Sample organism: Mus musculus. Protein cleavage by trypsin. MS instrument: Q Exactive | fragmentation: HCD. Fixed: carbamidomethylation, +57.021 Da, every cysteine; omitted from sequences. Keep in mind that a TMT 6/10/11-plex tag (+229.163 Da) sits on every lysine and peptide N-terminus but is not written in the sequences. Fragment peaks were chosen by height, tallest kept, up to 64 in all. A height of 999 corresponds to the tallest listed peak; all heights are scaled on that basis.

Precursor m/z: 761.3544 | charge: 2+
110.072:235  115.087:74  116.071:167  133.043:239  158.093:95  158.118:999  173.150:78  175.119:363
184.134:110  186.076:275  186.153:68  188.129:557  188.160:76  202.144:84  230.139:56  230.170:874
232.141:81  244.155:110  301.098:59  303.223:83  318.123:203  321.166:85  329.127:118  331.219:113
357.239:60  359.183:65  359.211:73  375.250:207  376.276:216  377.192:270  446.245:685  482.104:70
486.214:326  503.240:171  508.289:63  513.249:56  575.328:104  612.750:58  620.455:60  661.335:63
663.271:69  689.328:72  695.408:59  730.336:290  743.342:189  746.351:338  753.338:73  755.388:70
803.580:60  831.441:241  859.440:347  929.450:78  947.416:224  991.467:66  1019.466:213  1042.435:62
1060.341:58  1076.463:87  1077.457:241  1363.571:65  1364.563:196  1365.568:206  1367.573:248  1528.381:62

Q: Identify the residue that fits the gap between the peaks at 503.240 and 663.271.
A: Delta = 160.031; match: cysteine (C) with carbamidomethylation (residue mass 160.031).

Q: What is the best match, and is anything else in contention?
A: {"TDENGLCPACR": "99%"}

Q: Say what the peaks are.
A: {"133.043": "Imm-C(cam)", "158.093": "y1-NH3", "175.119": "y1", "230.170": "tag ion", "303.223": "a1", "318.123": "y2-NH3", "329.127": "int(CPA)", "331.219": "b1", "446.245": "b2", "486.214": "y4-NH3", "503.240": "y4", "661.335": "a4", "663.271": "y5", "689.328": "b4", "746.351": "b5", "831.441": "a6", "859.440": "b6", "947.416": "y8", "991.467": "a7", "1019.466": "b7", "1076.463": "y9"}

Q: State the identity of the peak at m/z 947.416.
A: That's y8 at m/z 947.416, in other words the last 8 residues (NGLCPACR), charge 1+.

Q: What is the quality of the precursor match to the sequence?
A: Theoretical m/z 761.3530; mass error +1.8 ppm.

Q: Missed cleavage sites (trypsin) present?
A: No missed cleavages.

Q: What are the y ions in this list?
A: y1, y4, y5, y8 and y9.